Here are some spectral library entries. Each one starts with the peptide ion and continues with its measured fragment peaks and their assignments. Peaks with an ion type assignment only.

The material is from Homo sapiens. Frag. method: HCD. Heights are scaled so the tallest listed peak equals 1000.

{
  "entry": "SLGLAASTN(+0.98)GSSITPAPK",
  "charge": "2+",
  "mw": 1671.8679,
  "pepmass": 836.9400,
  "masses": [258.145,412.255,1160.578,1231.618,972.499,244.165,1073.548,1302.653,513.303,173.129,857.469,424.255,343.234,201.123,242.149,371.229,495.294,353.218,442.266,414.272,171.113,1142.571,800.454,1213.602,143.118,226.155,485.306,713.417,313.186,315.202,240.134,185.128,159.076,147.112,143.081,183.112],
  "heights": [1000,996,976,887,755,708,667,583,564,388,380,364,340,338,282,253,253,240,230,165,156,131,110,109,107,101,92,90,88,88,36,32,30,26,21,19],
  "label": ["b3+","y4+","b13+","y13+","y10+","y2+","y11+","y14+","b6+","a2+","y9+","b5-H2O+","a4+","b2+","int. GLA","b4+","b6-H2O+","b4-H2O+","b5+","a5+","int. LG","b13-H2O+","y8+","y13-H2O+","int. LG-CO","y2-H2O+","a6+","y7+","int. GLAA","y3+","b3-H2O+","int. LA","int. AS","y1+","int. AA","b2-H2O+"]
}
Assignment confidence: 0.99

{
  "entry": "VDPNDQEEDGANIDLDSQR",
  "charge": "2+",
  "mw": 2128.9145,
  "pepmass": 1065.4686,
  "masses": [958.916,958.417,960.470,327.131,733.344,390.210,1088.532,212.103,1461.660,1332.609,505.240,1203.544,846.437,618.322,1704.737],
  "heights": [1000,581,536,504,499,451,436,387,253,239,176,176,176,160,151],
  "label": ["y17++ 13C","y17++","y8+","int. DPN","y6+","y3+","y10+","int. PN","y13+","y12+","y4+","y11+","y7+","y5+","y15+"]
}
Assignment confidence: 0.99

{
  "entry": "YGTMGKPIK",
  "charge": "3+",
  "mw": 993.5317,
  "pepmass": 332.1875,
  "masses": [136.078,129.104,357.255,542.376,673.416,147.115,130.089,183.152,131.084,186.127,159.079,211.148,205.104,221.096,260.201,193.101,317.170,322.145,339.244,416.246,396.267,141.068,233.098,485.353,407.241,337.209],
  "heights": [1000,380,285,244,207,186,138,128,99,81,71,64,55,51,49,48,32,32,31,30,26,17,16,16,15,11],
  "label": ["imm. Y","y1-H2O+","y3+","y5+","y6+","y1+","y1-NH3+","int. PI-CO","int. GT-CO","int. GK","int. GT","int. PI","int. TM-CO","b2+","y2+","a2+","int. MGK","b3+","y3-H2O+","y8++","int. GKPI","int. GT-H2O","int. TM","y4+","y8-H2O++","y6++"]
}
Assignment confidence: 0.99